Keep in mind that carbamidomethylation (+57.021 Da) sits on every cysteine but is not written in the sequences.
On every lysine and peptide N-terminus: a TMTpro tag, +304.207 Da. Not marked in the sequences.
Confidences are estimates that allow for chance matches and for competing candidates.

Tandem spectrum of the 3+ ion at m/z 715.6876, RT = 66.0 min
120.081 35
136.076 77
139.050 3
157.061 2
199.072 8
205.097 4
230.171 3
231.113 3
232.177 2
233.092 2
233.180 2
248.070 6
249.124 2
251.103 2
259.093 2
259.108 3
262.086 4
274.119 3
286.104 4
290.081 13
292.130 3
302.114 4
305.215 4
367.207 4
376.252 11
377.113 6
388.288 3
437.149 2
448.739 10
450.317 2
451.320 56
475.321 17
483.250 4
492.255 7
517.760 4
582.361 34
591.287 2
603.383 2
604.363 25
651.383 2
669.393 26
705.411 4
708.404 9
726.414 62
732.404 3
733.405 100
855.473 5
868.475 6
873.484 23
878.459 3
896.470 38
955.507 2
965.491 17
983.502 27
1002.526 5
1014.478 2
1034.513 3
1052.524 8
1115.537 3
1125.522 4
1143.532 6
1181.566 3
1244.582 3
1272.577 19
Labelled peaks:
ion	m/z
y1	451.320
y2	582.361
y3	669.393
y4	726.414
y5	873.484
y6	1002.526
b1	376.252
b2	475.321
b3	604.363
b4	733.405
b5	896.470
b6	983.502
b7	1143.532
b8	1272.577
y3-H2O	651.383
y4-H2O	708.404
y5-H2O	855.473
b5-H2O	878.459
b6-H2O	965.491
b7-H2O	1125.522
a4	705.411
a5	868.475
a6	955.507
a7	1115.537
a8	1244.582
internal-FG	205.097
internal-YS-H2O	233.092
internal-SC	248.070
internal-YS	251.103
internal-EE	259.093
internal-CE-CO	262.086
internal-FGS-H2O	274.119
internal-CE	290.081
internal-FGS	292.130
internal-SCE	377.113
internal-CEF	437.149
imm F	120.081
imm Y	136.076
whole tag	305.215
Proposed peptide: AVEEYSCEFGSMK - 99%
Mods: only the fixed ones
Calculated mass: 2144.0415 Da
Precursor mass error: -0.3 ppm
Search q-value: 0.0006
Protein: Solute carrier family 25 member 3 (Slc25a3, Q8VEM8)
Residues whose order the peaks leave open: none

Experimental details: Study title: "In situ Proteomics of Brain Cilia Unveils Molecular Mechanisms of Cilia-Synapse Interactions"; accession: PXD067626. Origin (species): Mus musculus. Sample details: extract: streptavidin-enriched biotinylated proteins; fraction: fraction 4. Peptides were produced with trypsin as the protease. The spectra were recorded with HCD fragmentation.